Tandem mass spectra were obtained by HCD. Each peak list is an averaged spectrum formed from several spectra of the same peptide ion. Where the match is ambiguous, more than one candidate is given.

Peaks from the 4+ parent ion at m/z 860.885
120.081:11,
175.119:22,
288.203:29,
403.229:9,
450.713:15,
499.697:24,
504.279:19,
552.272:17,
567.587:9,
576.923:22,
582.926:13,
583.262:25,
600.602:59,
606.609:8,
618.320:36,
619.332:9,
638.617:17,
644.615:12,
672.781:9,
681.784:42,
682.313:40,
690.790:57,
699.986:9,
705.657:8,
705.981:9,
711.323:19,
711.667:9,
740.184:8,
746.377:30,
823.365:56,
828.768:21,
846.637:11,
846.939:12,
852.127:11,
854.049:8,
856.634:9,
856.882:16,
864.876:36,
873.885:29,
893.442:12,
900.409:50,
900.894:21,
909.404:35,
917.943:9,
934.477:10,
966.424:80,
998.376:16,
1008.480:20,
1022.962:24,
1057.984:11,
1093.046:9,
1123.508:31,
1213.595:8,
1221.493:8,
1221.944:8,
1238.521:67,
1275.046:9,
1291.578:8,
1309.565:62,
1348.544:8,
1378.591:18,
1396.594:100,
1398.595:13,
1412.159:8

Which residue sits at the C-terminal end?
Arginine, written R.

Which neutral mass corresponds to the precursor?
The value is 3439.511 Da, the product of (m/z − 1.00728) and 4.

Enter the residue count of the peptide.
Length: 30 residues.

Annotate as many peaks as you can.
| m/z | ion |
|---|---|
| 175.119 | y1 |
| 288.203 | y2 |
| 403.229 | y3 |
| 504.279 | y4 |
| 618.320 | y5 |
| 746.377 | y6 |
| 893.442 | y7 |
| 1008.480 | y8 |
| 1123.508 | y9 |
| 1238.521 | y10 |
| 1309.565 | y11 |
| 1396.594 | y12 |
| 998.376 | b7 |
| 499.697 | b7^2 |
| 690.790 | b11^2 |
| 823.365 | b14^2 |
| 873.885 | b15^2 |
| 909.404 | b16^2 |
| 966.424 | b17^2 |
| 1022.962 | b18^2 |
| 1221.493 | y10-17 |
| 1378.591 | y12-18 |
| 900.409 | b7-98 |
| 450.713 | b7-98^2 |
| 681.784 | b11-18^2 |
| 864.876 | b15-18^2 |
| 900.894 | b16-17^2 |
| 856.634 | precursor-17^4 |
| 552.272 | int(PPATAN) |
| 120.081 | immonium F |
| 619.332 | y5 M+1 |
| 856.882 | precursor-17^4 M+1 |

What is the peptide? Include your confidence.
1. [+144.1021]-C[+57.0215]DGS[+79.9663]PRTPPSTPPATANLSADDDFQNTDLR: 0.95
2. [+144.1021]-C[+57.0215]DGSPRT[+79.9663]PPSTPPATANLSADDDFQNTDLR: 0.05